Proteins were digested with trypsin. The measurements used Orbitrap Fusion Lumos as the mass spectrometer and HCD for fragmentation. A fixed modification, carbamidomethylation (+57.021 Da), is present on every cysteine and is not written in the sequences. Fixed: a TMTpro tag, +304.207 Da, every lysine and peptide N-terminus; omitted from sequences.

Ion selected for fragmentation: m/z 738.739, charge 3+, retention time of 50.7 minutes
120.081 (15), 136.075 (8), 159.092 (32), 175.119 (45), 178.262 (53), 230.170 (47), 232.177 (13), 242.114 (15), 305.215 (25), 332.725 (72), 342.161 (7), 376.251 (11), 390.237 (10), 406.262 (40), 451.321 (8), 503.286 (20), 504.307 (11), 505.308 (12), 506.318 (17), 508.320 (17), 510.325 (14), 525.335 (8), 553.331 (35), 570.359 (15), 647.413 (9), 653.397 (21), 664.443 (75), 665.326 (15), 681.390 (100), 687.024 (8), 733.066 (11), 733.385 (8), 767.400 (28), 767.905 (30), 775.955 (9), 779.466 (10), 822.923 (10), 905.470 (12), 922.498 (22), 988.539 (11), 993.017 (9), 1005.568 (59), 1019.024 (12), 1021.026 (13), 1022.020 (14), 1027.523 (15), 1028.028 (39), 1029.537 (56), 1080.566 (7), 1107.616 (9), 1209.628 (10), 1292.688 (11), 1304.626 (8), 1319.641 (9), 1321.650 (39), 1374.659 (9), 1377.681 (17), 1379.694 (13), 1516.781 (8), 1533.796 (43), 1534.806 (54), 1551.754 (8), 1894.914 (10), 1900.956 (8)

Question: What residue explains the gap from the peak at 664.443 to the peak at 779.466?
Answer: The difference is 115.023, which corresponds to aspartate (D), residue mass 115.027.

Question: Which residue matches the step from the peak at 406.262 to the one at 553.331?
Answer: Difference 147.069, in line with phenylalanine (F) (residue mass 147.068).

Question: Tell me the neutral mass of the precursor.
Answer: The calculation (m/z − 1.00728) × 3 returns 2213.195 Da.

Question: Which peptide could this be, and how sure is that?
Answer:
* TFQPGSWTPEDGKR: probable, 90%

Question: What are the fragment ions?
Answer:
mz,ion
175.119,y1 +R
664.443,y3 +GK
332.725,y3^2+
779.466,y4 +D
390.237,y4^2+
1005.568,y6 +PE
503.286,y6^2+
1292.688,y8 +WT
1533.796,y11 +PGS
767.400,y11^2+
406.262,b1 +T
553.331,b2 +F
681.390,b3 +Q
922.498,b6 +PGS
1209.628,b8 +WT
647.413,y3-17
988.539,y6-17
1516.781,y11-17
822.923,y12-17^2+
905.470,b6-17
525.335,a2
653.397,a3
242.114,internal-PGS
120.081,Imm-F
159.092,Imm-W
305.215,tag ion
767.905,y11^2+ iso1
1534.806,y11 iso1